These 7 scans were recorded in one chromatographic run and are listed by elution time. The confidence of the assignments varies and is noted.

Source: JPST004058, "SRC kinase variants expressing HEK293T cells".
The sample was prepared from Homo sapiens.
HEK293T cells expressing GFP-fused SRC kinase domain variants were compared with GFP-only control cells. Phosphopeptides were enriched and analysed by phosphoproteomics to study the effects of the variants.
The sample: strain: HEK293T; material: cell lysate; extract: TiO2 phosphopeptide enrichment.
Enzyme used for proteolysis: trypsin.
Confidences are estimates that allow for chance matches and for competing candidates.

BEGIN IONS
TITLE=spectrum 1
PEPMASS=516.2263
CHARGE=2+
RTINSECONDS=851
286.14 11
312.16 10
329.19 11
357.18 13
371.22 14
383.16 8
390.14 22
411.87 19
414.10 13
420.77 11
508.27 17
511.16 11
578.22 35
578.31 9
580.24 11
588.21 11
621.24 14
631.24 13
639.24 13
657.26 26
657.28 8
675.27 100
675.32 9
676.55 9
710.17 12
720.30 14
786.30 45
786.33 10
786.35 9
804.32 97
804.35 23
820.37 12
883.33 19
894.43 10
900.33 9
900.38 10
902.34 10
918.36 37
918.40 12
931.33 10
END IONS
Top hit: INEPSTY(+79.97)K (prob. 99%)
Mods: phosphorylation on Y7
Elemental formula: C42H67N10O18P
Cleavages seen: 5 of 7
Species: Homo sapiens
Peak assignments: 390.14: y2; 578.22: y4; 675.27: y5; 804.32: y6; 918.36: y7; 357.18: b3; 657.26: y5-H2O; 786.30: y6-H2O; 286.14: int PST

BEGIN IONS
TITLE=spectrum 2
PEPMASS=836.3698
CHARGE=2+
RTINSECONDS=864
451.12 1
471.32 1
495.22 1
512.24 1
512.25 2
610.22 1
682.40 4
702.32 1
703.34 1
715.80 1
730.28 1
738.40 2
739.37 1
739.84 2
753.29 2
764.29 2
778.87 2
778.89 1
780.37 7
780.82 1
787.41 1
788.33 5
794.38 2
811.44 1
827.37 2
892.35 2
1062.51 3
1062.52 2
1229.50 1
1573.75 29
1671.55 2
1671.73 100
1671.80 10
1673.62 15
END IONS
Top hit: LGASNS(+79.97)PGQPNS(+79.97)VKR (prob. 85%) / something else (prob. 15%)
Mods: phosphorylation on S6 and phosphorylation on S12
Elemental formula: C62H108N22O28P2
Cleavages seen: 5 of 14
Species: Homo sapiens
Peak assignments: 780.37: y6; 1062.51: y9; 1229.50: y10; 715.80: y12++; 610.22: b6; 764.29: b8; 892.35: b9; 682.40: y6-H3PO4; 702.32: y13-H3PO4++; 512.25: b6-H3PO4; 794.38: b9-H3PO4; 1671.73: precursor

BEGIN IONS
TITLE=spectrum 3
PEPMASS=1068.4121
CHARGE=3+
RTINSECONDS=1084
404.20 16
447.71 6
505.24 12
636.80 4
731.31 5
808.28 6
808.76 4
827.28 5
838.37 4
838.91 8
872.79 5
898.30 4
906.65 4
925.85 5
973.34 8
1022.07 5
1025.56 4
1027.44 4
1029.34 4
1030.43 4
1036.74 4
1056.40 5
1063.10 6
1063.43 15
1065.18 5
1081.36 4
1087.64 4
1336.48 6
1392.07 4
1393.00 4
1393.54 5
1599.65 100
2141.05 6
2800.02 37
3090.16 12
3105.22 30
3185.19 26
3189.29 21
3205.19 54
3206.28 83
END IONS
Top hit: HSSNSSSGPVSSSSATQSS(+79.97)SSDVDS(+79.97)DATPC(+57.02)K (prob. 15%) / HSSNSSSGPVSSSSATQSSSS(+79.97)DVDS(+79.97)DATPC(+57.02)K (prob. 10%) / HSSNSSSGPVSSSSATQSSS(+79.97)SDVDS(+79.97)DATPC(+57.02)K (prob. 10%) / HSSNSSSGPVSSSSATQS(+79.97)SSSDVDS(+79.97)DATPC(+57.02)K (prob. 5%) / something else (prob. 60%)
The peaks do not settle the modification site.
Peak assignments (first sequence): 404.20: y3; 505.24: y4; 973.34: y8; 808.28: y14++; 1027.44: b11; 838.37: b18++; 2800.02: b28

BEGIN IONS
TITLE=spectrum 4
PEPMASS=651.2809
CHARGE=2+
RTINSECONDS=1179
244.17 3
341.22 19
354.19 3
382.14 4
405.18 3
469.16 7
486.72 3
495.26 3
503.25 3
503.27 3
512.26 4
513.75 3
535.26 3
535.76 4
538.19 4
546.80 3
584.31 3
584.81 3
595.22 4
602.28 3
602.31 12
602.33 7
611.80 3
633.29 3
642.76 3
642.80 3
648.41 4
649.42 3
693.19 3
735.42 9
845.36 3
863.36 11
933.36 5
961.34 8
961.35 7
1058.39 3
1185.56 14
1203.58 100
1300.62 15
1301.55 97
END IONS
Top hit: (-17.03)-QSNS(+79.97)SSGLHPPK (prob. 50%) / (-17.03)-QS(+79.97)NSSSGLHPPK (prob. 25%) / (-17.03)-QSNSS(+79.97)SGLHPPK (prob. 15%)
The peaks do not settle the modification site.
Species: Homo sapiens
Peak assignments (first sequence): 244.17: y2; 341.22: y3; 735.42: y7; 961.34: b9; 1058.39: b10; 486.72: y9-NH3++; 503.25: y10-H3PO4++; 382.14: b4-H3PO4; 469.16: b5-H3PO4; 693.19: b7-H2O; 863.36: b9-H3PO4; 933.36: a9; 642.76: precursor-NH3++; 1301.55: precursor

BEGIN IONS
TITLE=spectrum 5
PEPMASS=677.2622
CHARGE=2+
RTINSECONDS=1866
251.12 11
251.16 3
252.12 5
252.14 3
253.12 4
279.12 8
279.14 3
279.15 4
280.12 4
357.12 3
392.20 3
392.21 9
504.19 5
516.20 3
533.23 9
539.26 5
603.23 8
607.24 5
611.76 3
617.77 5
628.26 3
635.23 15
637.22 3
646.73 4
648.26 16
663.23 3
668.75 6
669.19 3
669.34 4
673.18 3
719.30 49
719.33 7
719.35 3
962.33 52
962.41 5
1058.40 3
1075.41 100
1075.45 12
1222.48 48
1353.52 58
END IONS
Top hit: MFLY(+79.97)ADNEDR (prob. 99%)
Mods: phosphorylation on Y4
Elemental formula: C55H81N14O22PS
Cleavages seen: 6 of 9
Species: Homo sapiens
Peak assignments: 533.23: y4; 648.26: y5; 719.30: y6; 962.33: y7; 1075.41: y8; 1222.48: y9; 279.12: b2; 392.20: b3; 635.23: b4; 516.20: y4-NH3; 603.23: y9-NH3++; 251.12: a2; 607.24: a4; 668.75: precursor-NH3++; 1353.52: precursor; 357.12: int LY(+79.97); 504.19: int FLY(+79.97)

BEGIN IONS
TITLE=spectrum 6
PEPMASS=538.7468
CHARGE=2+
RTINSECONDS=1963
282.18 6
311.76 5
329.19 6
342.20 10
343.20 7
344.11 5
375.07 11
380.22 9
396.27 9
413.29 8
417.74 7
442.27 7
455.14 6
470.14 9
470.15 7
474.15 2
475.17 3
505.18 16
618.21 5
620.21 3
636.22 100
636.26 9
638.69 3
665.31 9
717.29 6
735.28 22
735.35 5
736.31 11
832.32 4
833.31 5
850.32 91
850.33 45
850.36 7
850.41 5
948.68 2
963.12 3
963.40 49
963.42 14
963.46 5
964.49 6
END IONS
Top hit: ILDVMY(+79.97)SR (prob. 99%)
Mods: phosphorylation on Y6
Elemental formula: C44H74N11O16PS
Cleavages seen: 5 of 7
Species: Homo sapiens
Peak assignments: 505.18: y3; 636.22: y4; 735.28: y5; 850.32: y6; 963.40: y7; 342.20: b3; 618.21: y4-H2O; 717.29: y5-H2O; 375.07: int MY(+79.97); 474.15: int VMY(+79.97)

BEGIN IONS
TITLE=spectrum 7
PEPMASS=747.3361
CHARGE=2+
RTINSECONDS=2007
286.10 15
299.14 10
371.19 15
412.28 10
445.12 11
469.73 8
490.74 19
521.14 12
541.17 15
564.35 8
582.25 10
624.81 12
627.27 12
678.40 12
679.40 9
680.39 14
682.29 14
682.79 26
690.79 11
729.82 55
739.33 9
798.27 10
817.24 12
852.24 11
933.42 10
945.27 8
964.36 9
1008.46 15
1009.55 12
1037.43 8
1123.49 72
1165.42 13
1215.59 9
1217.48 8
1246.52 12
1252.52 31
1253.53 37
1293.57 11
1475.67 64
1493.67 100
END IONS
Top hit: LQEDSY(+79.97)NYLIR (prob. 98%)
Mods: phosphorylation on Y6
Elemental formula: C63H97N16O24P
Cleavages seen: 6 of 10
Species: Homo sapiens
Peak assignments: 564.35: y4; 678.40: y5; 1008.46: y7; 1123.49: y8; 1252.52: y9; 690.79: y10++; 371.19: b3; 682.29: y10-NH3++; 798.27: b6-H2O; 1493.67: precursor; 521.14: int Y(+79.97)NY